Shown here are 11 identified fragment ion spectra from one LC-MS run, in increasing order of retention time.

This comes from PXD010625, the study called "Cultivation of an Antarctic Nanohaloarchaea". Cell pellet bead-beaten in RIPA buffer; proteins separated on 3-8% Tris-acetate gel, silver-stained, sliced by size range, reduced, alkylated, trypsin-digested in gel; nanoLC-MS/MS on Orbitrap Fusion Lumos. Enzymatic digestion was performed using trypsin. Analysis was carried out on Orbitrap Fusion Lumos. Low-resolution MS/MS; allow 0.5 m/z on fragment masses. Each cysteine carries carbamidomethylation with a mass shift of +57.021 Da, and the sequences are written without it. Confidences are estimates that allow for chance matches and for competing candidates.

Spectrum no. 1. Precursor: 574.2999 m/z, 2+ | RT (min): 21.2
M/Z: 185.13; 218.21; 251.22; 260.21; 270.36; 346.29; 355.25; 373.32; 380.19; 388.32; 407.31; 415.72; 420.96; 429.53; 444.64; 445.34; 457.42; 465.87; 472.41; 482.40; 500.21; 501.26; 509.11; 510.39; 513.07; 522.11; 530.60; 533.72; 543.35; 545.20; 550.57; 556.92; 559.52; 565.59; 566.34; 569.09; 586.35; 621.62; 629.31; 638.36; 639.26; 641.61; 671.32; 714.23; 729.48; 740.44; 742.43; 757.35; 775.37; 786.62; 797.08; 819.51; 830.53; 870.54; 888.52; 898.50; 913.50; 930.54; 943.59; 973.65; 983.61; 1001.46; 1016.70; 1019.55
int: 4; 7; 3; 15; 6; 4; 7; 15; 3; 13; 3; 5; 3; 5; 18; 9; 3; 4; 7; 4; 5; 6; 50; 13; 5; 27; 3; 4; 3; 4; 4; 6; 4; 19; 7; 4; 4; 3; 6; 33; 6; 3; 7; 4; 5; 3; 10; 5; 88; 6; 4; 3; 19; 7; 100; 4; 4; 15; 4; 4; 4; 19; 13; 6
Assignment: MKLHEYQAK [0.99]
Molecular formula: C51H82N14O14S
Peak labels: 218.21 is y2 +AK; 346.29 is y3 +Q; 638.36 is y5 +EY; 775.37 is y6 +H; 388.32 is y6^2; 888.52 is y7 +L; 444.64 is y7^2; 1016.70 is y8 +K; 509.11 is y8^2; 260.21 is b2 +MK; 373.32 is b3 +L; 510.39 is b4 +H; 930.54 is b7 +EYQ; 1001.46 is b8 +A; 757.35 is y6-H2O; 870.54 is y7-H2O; 355.25 is b3-H2O; 913.50 is b7-NH3; 983.61 is b8-H2O; 565.59 is parent-H2O^2

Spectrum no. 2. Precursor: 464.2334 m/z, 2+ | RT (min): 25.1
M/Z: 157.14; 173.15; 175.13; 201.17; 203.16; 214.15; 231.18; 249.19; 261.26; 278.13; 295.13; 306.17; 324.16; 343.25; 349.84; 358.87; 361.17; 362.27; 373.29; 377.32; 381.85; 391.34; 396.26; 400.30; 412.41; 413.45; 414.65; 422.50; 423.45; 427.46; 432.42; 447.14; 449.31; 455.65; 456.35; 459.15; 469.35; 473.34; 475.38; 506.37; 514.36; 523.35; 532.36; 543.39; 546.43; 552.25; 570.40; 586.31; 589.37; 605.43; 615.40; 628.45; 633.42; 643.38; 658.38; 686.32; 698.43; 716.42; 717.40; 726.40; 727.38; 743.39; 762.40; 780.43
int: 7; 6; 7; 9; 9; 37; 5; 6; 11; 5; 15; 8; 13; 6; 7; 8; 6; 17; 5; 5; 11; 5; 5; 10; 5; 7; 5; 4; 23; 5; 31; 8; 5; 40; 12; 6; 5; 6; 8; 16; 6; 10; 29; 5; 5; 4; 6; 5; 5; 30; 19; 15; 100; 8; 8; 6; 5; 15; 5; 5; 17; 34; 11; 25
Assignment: FM(ox)TGLTGGK [0.99]
Molecular formula: C40H66N10O13S
Peak labels: 261.26 is y3 +GGK; 362.27 is y4 +T; 475.38 is y5 +L; 532.36 is y6 +G; 633.42 is y7 +T; 780.43 is y8 +M(ox); 295.13 is b2 +FM(ox); 396.26 is b3 +T; 514.36 is y6-H2O; 615.40 is y7-H2O; 762.40 is y8-H2O; 381.85 is y8-H2O^2; 455.65 is parent-H2O^2

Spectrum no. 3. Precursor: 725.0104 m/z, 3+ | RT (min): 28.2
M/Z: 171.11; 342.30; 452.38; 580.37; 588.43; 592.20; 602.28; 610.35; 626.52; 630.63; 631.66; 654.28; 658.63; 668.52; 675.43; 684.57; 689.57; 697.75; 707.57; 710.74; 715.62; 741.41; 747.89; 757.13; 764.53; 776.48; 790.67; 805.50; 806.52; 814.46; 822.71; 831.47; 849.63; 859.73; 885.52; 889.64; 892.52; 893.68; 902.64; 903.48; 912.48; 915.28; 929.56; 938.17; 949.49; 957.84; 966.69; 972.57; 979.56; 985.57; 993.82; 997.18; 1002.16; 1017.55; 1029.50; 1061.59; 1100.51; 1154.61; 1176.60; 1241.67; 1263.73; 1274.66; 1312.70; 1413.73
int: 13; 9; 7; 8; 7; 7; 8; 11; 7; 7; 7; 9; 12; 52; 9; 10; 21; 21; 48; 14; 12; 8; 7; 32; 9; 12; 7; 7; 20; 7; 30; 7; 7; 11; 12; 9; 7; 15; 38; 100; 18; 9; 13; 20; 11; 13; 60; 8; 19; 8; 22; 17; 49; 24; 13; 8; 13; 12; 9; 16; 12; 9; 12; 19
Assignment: GLAGACMVTASHNPPEYNGVK [0.99]
Molecular formula: C92H145N27O30S2
Peak labels: 580.37 is y5; 806.52 is y7 +PE; 903.48 is y8 +P; 452.38 is y8^2; 1017.55 is y9 +N; 1154.61 is y10 +H; 1241.67 is y11 +S; 1312.70 is y12 +A; 1413.73 is y13 +T; 707.57 is y13^2; 757.13 is y14^2 +V; 822.71 is y15^2 +M; 902.64 is y16^2 +C; 602.28 is y16^3; 938.17 is y17^2 +A; 966.69 is y18^2 +G; 1002.16 is y19^2 +A; 668.52 is y19^3; 171.11 is b2 +GL; 684.57 is b14^2; 885.52 is y8-H2O; 747.89 is y14-H2O^2; 893.68 is y16-H2O^2; 675.43 is b14-H2O^2; 342.30 is a5

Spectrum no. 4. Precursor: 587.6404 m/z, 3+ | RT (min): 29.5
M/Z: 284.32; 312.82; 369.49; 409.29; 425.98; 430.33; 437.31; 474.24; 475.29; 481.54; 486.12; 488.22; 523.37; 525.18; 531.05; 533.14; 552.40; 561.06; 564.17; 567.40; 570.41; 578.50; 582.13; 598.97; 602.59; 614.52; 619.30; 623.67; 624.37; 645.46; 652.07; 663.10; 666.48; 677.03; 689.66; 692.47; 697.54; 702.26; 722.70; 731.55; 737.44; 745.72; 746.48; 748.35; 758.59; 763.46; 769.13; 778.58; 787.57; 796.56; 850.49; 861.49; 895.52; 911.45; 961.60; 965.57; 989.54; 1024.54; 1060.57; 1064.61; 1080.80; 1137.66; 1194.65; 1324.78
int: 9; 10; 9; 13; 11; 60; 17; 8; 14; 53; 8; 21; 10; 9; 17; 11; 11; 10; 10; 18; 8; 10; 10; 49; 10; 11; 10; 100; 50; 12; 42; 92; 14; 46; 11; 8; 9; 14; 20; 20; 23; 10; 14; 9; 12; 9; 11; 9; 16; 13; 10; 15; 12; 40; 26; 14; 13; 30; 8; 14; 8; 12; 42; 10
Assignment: AVEHPYVDILGHPTGR [0.99]
Molecular formula: C79H121N23O23
Peak labels: 430.33 is y4; 567.40 is y5 +H; 624.37 is y6 +G; 312.82 is y6^2; 737.44 is y7 +L; 369.49 is y7^2; 850.49 is y8 +I; 425.98 is y8^2; 965.57 is y9 +D; 1064.61 is y10 +V; 533.14 is y10^2; 614.52 is y11^2 +Y; 1324.78 is y12 +P; 663.10 is y12^2; 731.55 is y13^2 +H; 488.22 is y13^3; 437.31 is b4; 911.45 is b8; 1024.54 is b9 +I; 1137.66 is b10 +L; 1194.65 is b11 +G; 666.48 is b12^2 +H; 474.24 is y9-H2O^2; 409.29 is a4; 284.32 is y5^2 or y8^3

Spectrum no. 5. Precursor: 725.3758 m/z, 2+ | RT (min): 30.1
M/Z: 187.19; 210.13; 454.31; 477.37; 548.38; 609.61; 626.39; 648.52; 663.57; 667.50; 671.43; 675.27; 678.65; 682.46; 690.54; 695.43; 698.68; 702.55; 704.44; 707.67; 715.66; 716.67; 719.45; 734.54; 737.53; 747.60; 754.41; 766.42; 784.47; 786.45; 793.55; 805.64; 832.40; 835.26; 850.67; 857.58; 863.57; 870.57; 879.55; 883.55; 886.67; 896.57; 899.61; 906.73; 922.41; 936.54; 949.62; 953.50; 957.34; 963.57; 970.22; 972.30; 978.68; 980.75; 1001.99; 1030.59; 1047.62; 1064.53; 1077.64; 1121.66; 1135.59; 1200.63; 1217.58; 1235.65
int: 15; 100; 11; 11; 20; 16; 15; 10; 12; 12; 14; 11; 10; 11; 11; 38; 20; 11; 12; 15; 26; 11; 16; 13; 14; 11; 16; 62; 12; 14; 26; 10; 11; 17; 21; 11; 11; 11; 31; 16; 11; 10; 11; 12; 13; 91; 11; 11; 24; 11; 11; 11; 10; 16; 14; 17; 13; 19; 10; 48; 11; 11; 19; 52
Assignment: TLNGQGLAFATSNR [0.99]
Molecular formula: C61H100N20O21
Peak labels: 477.37 is y4; 548.38 is y5 +A; 695.43 is y6 +F; 766.42 is y7 +A; 879.55 is y8 +L; 936.54 is y9 +G; 1064.53 is y10 +Q; 1121.66 is y11 +G; 1235.65 is y12 +N; 1047.62 is y10-NH3; 737.53 is b8-H2O; 187.19 is a2

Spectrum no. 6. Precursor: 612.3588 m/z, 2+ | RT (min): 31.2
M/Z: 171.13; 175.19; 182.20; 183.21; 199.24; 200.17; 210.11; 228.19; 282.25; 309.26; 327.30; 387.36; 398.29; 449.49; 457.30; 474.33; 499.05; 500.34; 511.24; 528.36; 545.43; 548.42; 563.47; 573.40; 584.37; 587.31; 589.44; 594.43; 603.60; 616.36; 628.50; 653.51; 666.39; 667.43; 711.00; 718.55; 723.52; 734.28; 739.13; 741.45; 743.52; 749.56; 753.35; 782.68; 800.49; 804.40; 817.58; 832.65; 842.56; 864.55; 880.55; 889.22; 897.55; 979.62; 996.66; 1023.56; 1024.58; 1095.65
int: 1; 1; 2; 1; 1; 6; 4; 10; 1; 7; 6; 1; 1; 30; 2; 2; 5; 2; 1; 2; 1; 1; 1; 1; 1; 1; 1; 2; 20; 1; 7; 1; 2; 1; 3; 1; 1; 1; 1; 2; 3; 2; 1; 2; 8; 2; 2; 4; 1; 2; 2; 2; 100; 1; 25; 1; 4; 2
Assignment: QVVPGDQLVIR [0.99]
Molecular formula: C54H94N16O16
Peak labels: 628.50 is y5; 743.52 is y6 +D; 800.49 is y7 +G; 897.55 is y8 +P; 449.49 is y8^2; 996.66 is y9 +V; 499.05 is y9^2; 228.19 is b2 +QV; 327.30 is b3 +V; 880.55 is y8-NH3; 210.11 is b2-H2O; 309.26 is b3-H2O; 200.17 is a2; 603.60 is parent-H2O^2

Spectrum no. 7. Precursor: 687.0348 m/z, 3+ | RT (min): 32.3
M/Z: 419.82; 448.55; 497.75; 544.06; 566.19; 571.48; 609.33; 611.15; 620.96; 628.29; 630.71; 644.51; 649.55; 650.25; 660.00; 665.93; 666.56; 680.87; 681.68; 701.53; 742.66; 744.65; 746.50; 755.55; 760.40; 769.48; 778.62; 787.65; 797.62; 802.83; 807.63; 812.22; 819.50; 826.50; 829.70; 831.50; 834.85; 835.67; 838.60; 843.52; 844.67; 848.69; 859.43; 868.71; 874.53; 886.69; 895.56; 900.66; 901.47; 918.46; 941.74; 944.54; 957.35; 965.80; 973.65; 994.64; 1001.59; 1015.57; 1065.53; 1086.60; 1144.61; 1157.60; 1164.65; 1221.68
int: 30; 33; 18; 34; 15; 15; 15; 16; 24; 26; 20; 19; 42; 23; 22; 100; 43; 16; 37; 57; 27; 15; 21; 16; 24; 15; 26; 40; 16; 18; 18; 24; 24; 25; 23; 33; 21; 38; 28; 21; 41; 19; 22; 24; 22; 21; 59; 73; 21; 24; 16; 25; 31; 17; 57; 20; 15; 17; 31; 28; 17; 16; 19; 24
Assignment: LGEM(ox)EKDVFVGHGASLLLK [0.99]
Molecular formula: C92H151N23O28S
Peak labels: 644.51 is y6; 701.53 is y7 +G; 838.60 is y8 +H; 419.82 is y8^2; 895.56 is y9 +G; 448.55 is y9^2; 994.64 is y10 +V; 497.75 is y10^2; 571.48 is y11^2 +F; 620.96 is y12^2 +V; 742.66 is y14^2 +KD; 973.65 is y18^2; 649.55 is y18^3; 819.50 is b7; 918.46 is b8 +V; 1065.53 is b9 +F; 1164.65 is b10 +V; 1221.68 is b11 +G; 787.65 is b15^2; 900.66 is b17^2 +LL; 957.35 is b18^2 +L

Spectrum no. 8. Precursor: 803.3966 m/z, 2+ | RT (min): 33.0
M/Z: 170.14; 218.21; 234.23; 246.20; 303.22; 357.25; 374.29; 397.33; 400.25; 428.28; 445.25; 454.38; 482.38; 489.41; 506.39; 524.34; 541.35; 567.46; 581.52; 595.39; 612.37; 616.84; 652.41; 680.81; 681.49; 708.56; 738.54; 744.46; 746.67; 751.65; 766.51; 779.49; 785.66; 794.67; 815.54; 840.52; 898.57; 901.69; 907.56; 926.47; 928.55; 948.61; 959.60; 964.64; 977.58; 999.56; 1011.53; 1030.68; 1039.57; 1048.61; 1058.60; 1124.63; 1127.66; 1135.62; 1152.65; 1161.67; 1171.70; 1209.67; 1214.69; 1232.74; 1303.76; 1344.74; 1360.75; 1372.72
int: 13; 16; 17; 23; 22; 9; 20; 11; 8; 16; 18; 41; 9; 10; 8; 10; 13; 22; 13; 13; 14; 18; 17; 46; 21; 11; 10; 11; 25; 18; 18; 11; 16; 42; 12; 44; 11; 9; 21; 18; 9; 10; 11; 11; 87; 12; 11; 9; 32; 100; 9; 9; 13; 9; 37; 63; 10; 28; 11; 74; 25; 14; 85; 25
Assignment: NMGAALAHCLIGYSK [0.99]
Molecular formula: C69H112N20O20S2
Peak labels: 234.23 is y2 +SK; 397.33 is y3 +Y; 454.38 is y4 +G; 567.46 is y5 +I; 840.52 is y7 +CL; 977.58 is y8 +H; 489.41 is y8^2; 1048.61 is y9 +A; 1161.67 is y10 +L; 581.52 is y10^2; 1232.74 is y11 +A; 616.84 is y11^2; 1303.76 is y12 +A; 652.41 is y12^2; 1360.75 is y13 +G; 680.81 is y13^2; 746.67 is y14^2 +M; 246.20 is b2 +NM; 303.22 is b3 +G; 374.29 is b4 +A; 445.25 is b5 +A; 766.51 is b8 +LAH; 926.47 is b9 +C; 1039.57 is b10 +L; 1152.65 is b11 +I; 1209.67 is b12 +G; 1372.72 is b13 +Y; 959.60 is y8-H2O; 1214.69 is y11-H2O; 357.25 is b4-NH3; 428.28 is b5-NH3; 541.35 is b6-NH3; 612.37 is b7-NH3; 1135.62 is b11-NH3; 218.21 is a2; 1011.53 is a10; 1124.63 is a11; 1344.74 is a13; 794.67 is parent-H2O^2

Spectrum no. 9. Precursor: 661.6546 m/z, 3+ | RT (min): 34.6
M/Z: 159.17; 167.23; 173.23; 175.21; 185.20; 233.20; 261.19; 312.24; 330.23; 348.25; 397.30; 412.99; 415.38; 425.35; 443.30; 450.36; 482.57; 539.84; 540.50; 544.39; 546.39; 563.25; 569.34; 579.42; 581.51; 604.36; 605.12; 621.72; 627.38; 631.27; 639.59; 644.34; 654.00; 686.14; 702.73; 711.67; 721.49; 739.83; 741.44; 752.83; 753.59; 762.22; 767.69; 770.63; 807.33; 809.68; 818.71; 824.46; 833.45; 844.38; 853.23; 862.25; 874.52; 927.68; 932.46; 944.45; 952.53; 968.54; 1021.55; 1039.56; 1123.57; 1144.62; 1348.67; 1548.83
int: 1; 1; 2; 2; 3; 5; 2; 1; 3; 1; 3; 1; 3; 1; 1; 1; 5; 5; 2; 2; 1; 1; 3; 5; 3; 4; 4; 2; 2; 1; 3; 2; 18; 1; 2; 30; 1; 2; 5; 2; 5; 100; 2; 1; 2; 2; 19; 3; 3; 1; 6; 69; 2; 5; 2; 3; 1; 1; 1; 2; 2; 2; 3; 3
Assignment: EMSITDVEDRLDEFKR [0.99]
Molecular formula: C83H135N23O31S
Peak labels: 175.21 is y1 +R; 579.42 is y4 +EFK; 482.57 is y7^2 +RLD; 539.84 is y8^2 +D; 604.36 is y9^2 +E; 654.00 is y10^2 +V; 711.67 is y11^2 +D; 762.22 is y12^2 +T; 818.71 is y13^2 +I; 862.25 is y14^2 +S; 927.68 is y15^2 +M; 752.83 is y12-H2O^2; 544.39 is b5-H2O; 233.20 is a2

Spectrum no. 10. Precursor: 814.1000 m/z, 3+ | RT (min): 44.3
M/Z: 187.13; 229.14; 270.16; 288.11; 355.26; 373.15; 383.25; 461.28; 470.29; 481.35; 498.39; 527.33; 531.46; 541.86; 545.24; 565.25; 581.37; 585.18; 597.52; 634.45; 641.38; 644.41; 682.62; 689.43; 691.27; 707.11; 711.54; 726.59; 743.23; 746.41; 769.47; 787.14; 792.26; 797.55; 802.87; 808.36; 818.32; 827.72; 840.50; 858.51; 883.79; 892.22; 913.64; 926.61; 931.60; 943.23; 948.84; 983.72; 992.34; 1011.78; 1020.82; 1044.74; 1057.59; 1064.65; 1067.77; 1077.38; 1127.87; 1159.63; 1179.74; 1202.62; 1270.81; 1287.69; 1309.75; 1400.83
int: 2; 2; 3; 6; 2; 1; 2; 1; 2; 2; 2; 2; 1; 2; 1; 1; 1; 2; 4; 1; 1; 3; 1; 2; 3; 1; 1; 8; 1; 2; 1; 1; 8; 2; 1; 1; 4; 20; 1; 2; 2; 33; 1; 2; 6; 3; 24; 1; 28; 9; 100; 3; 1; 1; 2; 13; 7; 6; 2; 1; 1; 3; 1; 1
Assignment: ADTLGSLEAMANALREAEVPILR [0.99]
Molecular formula: C104H178N30O35S
Peak labels: 597.52 is y5; 797.55 is y7 +AE; 926.61 is y8 +E; 691.27 is y12^2; 792.26 is y14^2 +MA; 827.72 is y15^2 +A; 892.22 is y16^2 +E; 948.84 is y17^2 +L; 992.34 is y18^2 +S; 1127.87 is y21^2 +TLG; 187.13 is b2 +AD; 481.35 is y4-NH3; 527.33 is b6-H2O; 726.59 is y6 or y13^2; 1011.78 is b20-H2O^2 or y19-H2O^2; 1020.82 is y19^2 or b20^2; 1077.38 is y20^2 or b21^2

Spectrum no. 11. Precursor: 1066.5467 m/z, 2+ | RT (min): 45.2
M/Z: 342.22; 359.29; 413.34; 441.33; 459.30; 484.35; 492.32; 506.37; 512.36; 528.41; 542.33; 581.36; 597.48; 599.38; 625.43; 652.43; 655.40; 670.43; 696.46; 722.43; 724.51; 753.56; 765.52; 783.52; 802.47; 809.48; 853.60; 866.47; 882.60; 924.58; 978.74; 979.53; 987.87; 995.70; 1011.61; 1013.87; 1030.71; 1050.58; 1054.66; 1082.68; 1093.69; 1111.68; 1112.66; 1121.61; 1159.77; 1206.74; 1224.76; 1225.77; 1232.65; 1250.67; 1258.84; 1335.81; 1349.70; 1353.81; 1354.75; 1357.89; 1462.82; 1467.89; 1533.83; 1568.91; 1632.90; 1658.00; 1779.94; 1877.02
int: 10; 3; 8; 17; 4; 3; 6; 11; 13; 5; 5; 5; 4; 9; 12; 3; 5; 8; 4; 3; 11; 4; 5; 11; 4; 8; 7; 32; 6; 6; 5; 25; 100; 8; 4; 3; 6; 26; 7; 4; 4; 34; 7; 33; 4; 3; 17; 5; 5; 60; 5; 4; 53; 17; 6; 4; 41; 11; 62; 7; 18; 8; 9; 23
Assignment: ASPPFVALVEAALGSTDTTER [0.99]
Molecular formula: C93H150N24O33
Peak labels: 506.37 is y4; 722.43 is y6 +TD; 809.48 is y7 +S; 866.47 is y8 +G; 979.53 is y9 +L; 1050.58 is y10 +A; 1121.61 is y11 +A; 1250.67 is y12 +E; 1349.70 is y13 +V; 1462.82 is y14 +L; 1533.83 is y15 +A; 1632.90 is y16 +V; 1779.94 is y17 +F; 1877.02 is y18 +P; 987.87 is y19^2 +P; 599.38 is b6; 670.43 is b7 +A; 783.52 is b8 +L; 882.60 is b9 +V; 1011.61 is b10 +E; 1082.68 is b11 +A; 1232.65 is y12-H2O; 581.36 is b6-H2O; 652.43 is b7-H2O; 765.52 is b8-H2O; 1054.66 is a11